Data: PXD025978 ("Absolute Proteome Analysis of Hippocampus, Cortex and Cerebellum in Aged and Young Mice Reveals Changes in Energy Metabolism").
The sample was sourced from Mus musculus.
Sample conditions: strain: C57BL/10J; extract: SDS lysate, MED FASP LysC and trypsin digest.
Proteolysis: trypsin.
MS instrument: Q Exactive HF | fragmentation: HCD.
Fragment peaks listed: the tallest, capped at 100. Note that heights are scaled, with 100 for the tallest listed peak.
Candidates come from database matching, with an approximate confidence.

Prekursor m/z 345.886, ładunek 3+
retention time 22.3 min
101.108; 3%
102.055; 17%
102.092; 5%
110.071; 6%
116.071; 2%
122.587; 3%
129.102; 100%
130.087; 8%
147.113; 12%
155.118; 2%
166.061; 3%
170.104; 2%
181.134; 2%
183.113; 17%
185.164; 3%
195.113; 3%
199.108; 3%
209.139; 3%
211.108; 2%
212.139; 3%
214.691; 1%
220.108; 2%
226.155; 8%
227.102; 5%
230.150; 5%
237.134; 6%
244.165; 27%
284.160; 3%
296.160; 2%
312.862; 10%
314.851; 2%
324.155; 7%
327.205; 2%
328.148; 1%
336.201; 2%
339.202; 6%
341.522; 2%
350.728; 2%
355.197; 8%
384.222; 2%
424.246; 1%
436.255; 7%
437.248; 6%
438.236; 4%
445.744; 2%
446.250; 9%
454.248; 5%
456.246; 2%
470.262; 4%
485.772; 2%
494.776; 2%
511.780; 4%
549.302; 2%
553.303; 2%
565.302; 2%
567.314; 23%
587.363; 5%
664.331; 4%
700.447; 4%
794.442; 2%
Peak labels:
147.113	y1
587.363	y5
700.447	y6
350.728	y6^2+
312.862	y8^3+
237.134	b2
336.201	b3
129.102	y1-H2O
130.087	y1-NH3
209.139	a2
101.108	Imm-K
110.071	Imm-H
Suggested sequence: VHVIGNRLK 90%
PTMs: none | Monoisotopic mass: 1034.6349 Da | Bonds covered: 5 of 8 | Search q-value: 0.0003 | Species: Mus musculus | Stretches of unproven order: G5-L8